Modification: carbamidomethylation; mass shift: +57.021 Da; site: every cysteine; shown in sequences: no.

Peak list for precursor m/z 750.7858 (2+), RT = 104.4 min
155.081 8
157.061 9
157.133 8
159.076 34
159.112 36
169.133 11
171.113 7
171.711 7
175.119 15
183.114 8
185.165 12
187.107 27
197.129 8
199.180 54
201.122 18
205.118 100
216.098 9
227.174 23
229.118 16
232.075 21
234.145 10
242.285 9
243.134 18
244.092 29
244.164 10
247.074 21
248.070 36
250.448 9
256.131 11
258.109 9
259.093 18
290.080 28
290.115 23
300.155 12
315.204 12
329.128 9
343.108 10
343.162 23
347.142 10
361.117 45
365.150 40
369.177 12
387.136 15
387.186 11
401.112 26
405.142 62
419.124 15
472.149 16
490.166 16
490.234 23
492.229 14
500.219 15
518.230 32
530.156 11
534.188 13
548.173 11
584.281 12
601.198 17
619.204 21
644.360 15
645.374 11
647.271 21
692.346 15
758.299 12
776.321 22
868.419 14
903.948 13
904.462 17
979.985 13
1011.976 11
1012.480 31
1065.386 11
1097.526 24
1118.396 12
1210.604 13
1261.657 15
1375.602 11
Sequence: SAMDIEECEACSV
Estimated confidence: secure, 99%
Formula: C57H93N15O26S3 | Explained intensity: 38% | Cleavages seen: 9 of 12 | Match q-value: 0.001 | Source protein: Ribonucleoside-diphosphate reductase subunit alpha (nrdA, O66503) | Location: 789-801 | Organism: Aquifex aeolicus
Fragment matches:
- 159.076: b2
- 187.107: y2-H2O
- 205.118: y2
- 290.115: b3
- 343.108: CEA-H2O internal
- 347.142: y3-H2O
- 361.117: CEA internal
- 365.150: y3
- 387.136: b4-H2O
- 401.112: EEC-H2O internal
- 405.142: b4
- 419.124: EEC internal
- 490.234: a5
- 500.219: b5-H2O
- 518.230: b5
- 647.271: b6
- 758.299: b7-H2O
- 776.321: b7
- 1065.386: b9
- 1118.396: b10-H2O

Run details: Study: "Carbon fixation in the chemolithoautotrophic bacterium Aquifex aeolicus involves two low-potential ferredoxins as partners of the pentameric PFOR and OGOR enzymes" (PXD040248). Source organism: Aquifex aeolicus. Conditions of this sample: strain: VF5; material: cells; medium: SME mineral medium with thiosulfate under H2/CO2; time: late exponential phase; extract: total protein extract (5% SDS), S-Trap digestion. Proteolysis was carried out with trypsin. Acquisition: HCD on Q Exactive.